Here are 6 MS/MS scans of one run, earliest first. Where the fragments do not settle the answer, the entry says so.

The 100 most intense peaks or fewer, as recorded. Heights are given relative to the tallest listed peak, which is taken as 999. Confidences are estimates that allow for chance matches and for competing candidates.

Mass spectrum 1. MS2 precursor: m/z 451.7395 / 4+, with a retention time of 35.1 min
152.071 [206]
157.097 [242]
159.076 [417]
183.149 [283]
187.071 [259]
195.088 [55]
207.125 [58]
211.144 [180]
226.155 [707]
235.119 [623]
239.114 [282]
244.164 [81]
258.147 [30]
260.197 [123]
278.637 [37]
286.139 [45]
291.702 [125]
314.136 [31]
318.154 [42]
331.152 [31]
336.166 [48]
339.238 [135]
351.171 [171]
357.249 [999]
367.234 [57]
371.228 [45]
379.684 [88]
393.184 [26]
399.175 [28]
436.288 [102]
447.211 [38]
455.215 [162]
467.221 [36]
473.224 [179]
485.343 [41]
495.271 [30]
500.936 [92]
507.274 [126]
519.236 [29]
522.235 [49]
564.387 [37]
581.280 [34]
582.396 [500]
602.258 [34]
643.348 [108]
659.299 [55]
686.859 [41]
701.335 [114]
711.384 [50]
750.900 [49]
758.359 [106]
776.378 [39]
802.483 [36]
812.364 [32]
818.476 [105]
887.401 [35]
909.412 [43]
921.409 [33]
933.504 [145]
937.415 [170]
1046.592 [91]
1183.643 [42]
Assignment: no reliable match
Measured neutral mass: 1802.929 Da

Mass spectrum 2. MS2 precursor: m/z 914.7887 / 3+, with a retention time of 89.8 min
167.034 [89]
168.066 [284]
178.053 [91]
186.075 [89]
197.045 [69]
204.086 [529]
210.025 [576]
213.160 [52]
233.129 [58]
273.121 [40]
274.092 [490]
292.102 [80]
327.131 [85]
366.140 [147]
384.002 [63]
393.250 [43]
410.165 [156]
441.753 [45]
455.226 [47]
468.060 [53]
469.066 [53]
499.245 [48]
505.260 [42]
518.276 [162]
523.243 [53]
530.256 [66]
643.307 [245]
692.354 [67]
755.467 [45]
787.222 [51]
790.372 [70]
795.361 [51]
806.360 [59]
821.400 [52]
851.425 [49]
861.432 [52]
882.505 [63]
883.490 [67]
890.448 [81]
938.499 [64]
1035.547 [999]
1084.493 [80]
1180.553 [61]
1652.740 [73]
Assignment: SGQSFM[Oxidation]IDGKLPDNTVPGSSSNIFVK selected as M+1
Estimated probability: 60%
Measured neutral mass: 2741.344 Da (M+1 peak)
What each peak is:
- y3, 393.250
- y9, 938.499
- y10, 1035.547
- y10^2+, 518.276
- b3, 273.121
- b11, 1180.553
- b15-H2O^2+, 795.361
- int(PDN), 327.131

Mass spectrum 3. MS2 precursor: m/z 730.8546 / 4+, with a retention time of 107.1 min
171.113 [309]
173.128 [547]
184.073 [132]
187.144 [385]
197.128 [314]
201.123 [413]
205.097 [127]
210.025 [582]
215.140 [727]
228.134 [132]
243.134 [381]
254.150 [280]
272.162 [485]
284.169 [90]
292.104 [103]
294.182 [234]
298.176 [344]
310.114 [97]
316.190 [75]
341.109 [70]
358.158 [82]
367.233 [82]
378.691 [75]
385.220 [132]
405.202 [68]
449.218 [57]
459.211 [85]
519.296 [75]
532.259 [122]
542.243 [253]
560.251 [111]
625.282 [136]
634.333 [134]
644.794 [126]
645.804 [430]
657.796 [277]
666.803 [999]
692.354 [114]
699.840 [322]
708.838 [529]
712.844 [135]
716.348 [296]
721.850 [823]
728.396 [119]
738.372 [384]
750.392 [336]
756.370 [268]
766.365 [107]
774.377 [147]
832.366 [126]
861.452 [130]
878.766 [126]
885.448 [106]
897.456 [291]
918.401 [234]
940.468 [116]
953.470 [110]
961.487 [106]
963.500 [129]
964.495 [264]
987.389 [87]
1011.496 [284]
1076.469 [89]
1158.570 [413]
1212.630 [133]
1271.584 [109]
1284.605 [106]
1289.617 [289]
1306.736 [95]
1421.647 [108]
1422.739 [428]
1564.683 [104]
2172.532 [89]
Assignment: LEDTTITLNIGNDGAM[Oxidation]KFNFHEGTHK selected as M+1
Estimated probability: 80%
Measured neutral mass: 2919.389 Da (M+1 peak)
What each peak is:
- y2, 284.169
- y3, 385.220
- b2, 243.134
- b3, 358.158
- b4, 459.211
- b5, 560.251
- b7, 774.377
- b5-H2O, 542.243
- b7-H2O, 756.370
- a2, 215.140
- a5, 532.259

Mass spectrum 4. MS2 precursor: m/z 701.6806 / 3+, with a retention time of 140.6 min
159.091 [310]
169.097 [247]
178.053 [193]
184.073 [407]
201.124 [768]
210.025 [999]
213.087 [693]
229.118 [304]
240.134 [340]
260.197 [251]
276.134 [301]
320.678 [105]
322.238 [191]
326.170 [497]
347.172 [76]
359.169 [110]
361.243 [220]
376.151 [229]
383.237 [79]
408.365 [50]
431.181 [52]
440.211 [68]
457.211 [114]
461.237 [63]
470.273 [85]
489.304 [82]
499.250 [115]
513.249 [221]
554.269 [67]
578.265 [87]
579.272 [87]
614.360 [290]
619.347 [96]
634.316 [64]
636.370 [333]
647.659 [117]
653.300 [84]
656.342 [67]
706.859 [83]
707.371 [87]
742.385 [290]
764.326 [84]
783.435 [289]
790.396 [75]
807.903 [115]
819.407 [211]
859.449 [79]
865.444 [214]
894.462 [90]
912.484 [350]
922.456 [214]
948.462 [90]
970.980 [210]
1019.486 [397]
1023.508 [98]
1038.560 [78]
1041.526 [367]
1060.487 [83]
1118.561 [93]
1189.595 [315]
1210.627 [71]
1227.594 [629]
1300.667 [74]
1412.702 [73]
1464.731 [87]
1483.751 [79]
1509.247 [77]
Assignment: YPDLMAK[Carbamidomethyl]WEEFFQTLK
Estimated probability: 75%
Measured neutral mass: 2102.020 Da
What each peak is:
- y2, 260.197
- y3, 361.243
- y4, 489.304
- y5, 636.370
- y6, 783.435
- y7, 912.484
- y8, 1041.526
- y9, 1227.594
- y10, 1412.702
- y10^2+, 706.859
- y11, 1483.751
- y11^2+, 742.385
- y12^2+, 807.903
- b3, 376.151
- y5-NH3, 619.347
- y7-H2O, 894.462
- y8-H2O, 1023.508
- int(PDL), 326.170
- int(PDLM), 457.211
- W immonium, 159.091

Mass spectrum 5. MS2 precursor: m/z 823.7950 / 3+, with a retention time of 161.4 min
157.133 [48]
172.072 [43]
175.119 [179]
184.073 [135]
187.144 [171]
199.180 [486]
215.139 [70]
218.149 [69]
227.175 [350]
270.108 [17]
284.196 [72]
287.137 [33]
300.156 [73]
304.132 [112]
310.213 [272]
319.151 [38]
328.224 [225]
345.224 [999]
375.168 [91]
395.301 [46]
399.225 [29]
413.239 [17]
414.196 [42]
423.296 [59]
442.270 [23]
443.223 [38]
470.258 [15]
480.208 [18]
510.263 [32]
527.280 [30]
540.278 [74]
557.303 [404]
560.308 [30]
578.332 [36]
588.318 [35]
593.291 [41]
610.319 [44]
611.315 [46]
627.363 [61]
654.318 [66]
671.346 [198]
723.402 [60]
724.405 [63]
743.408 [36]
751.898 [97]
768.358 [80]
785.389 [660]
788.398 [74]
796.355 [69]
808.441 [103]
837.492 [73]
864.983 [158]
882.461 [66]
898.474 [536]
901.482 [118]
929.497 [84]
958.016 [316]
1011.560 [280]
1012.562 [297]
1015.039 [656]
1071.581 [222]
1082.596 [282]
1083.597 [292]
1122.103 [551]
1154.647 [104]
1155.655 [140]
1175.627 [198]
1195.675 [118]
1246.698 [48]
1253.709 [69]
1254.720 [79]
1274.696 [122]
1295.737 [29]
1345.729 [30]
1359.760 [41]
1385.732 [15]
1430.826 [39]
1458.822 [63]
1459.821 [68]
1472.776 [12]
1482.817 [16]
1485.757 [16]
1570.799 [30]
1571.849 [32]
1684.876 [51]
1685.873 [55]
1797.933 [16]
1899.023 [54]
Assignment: LLTINGEILGEVLAILNNPDGLR with a sodium ion in place of a proton (+21.982 Da); the site is not settled
Estimated probability: 90%
Measured neutral mass: 2468.363 Da
What each peak is:
- y1, 175.119
- y3, 345.224
- y5, 557.303
- y6, 671.346
- y7, 785.389
- y8, 898.474
- y9, 1011.560
- y10, 1082.596
- y11, 1195.675
- y14^2+, 751.898
- y15^2+, 808.441
- y16^2+, 864.983
- y17^2+, 929.497
- y18^2+, 958.016
- y19^2+, 1015.039
- y20^2+, 1071.581
- y21^2+, 1122.103
- b2, 227.175
- b3, 328.224
- b11, 1175.627
- b12, 1274.696
- b14, 1458.822
- y4-NH3, 443.223
- y5-NH3, 540.278
- y6-NH3, 654.318
- y7-NH3, 768.358
- y14-NH3, 1485.757
- b3-H2O, 310.213
- b4-H2O, 423.296
- a2, 199.180
- a12, 1246.698
- a14, 1430.826
- int(NG), 172.072
- int(LT-CO), 187.144
- int(LT), 215.139
- int(PDG), 270.108
- int(ILG), 284.196
- int(GEI), 300.156
- int(GEIL), 413.239
- int(INGE), 414.196
- y9 M+1, 1012.562
- y10 M+1, 1083.597
- b14 M+1, 1459.821

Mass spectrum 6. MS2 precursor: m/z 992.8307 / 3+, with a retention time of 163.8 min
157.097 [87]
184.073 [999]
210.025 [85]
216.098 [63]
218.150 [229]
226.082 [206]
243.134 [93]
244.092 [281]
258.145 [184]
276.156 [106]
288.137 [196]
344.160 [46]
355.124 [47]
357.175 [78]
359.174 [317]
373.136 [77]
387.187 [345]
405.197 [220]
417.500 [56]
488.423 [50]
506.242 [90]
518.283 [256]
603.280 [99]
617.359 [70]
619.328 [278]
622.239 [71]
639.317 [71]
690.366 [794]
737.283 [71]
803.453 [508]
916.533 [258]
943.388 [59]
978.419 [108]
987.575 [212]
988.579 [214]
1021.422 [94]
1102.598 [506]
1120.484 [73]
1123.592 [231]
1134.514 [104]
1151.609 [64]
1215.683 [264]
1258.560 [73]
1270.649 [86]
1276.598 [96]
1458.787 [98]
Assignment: GVSN[Deamidated]GTNFDQIAALENELDALIATIEEK
Estimated probability: 70%
Next best: GVSNGTN[Deamidated]FDQIAALENELDALIATIEEK (15%)
The fragments leave the site open.
Measured neutral mass: 2975.470 Da
What each peak is for the first candidate:
- y2, 276.156
- y3, 405.197
- y4, 518.283
- y5, 619.328
- y6, 690.366
- y7, 803.453
- y8, 916.533
- y9, 987.575
- y10, 1102.598
- y11, 1215.683
- b2, 157.097
- b10, 1021.422
- b11, 1134.514
- y2-H2O, 258.145
- y3-H2O, 387.187
- b13-H2O, 1258.560
- int(TN), 216.098
- int(LE), 243.134
- int(DQ), 244.092
- int(ENE-H2O), 355.124
- int(DQI), 357.175
- int(ENE), 373.136
- y9 M+1, 988.579

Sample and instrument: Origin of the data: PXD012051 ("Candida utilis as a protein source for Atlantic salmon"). Source species: Salmo salar. Experimental condition: material: blood plasma. Peptides were generated by digestion with trypsin. Data were collected on Q Exactive.